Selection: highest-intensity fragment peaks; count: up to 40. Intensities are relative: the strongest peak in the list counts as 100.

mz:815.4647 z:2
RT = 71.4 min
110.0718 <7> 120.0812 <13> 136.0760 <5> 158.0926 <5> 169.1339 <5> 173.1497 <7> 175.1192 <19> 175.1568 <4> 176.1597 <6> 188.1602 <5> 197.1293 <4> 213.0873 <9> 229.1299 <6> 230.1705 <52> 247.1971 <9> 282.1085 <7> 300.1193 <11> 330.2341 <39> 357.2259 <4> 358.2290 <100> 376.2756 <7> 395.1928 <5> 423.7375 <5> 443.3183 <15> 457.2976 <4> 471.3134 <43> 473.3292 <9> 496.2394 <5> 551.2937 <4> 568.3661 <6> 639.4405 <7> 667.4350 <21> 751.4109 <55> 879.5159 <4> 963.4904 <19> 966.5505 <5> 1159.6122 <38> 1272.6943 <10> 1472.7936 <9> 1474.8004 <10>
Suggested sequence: (+229.16)-QLPVPDSITGFAR - 99%
Mods: a TMT 6/10/11-plex tag on the N-terminus
Chemical formula: C71[13C]4H121N18[15N]O21
Calculated mass: 1628.9089 Da
Mass error: +3.6 ppm
Share of listed intensity explained: 84%
Backbone bonds with an ion: 8 of 12
Species: Mus musculus
Precursor neutral mass: 1628.915 Da
Marked peaks: 175.12 y1+, 551.29 y5+, 751.41 y7+, 963.49 y9+, 1159.61 y11+, 1272.69 y12+, 358.23 b1+, 471.31 b2+, 568.37 b3+, 667.44 b4+, 879.52 b6+, 966.55 b7+, 158.09 y1-NH3+, 229.13 y2-NH3+, 330.23 a1+, 443.32 a2+, 639.44 a4+, 169.13 int PV-CO, 197.13 int PV, 213.09 int PD, 282.11 int PDS-H2O, 300.12 int PDS, 496.24 int PVPDS, 120.08 F immonium, 230.17 intact tag

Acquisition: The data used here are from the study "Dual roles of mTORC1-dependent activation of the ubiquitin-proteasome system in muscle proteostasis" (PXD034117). Organism of origin: Mus musculus. The sample: material: skeletal muscle. The protease here was trypsin. The spectra were recorded on Q Exactive HF.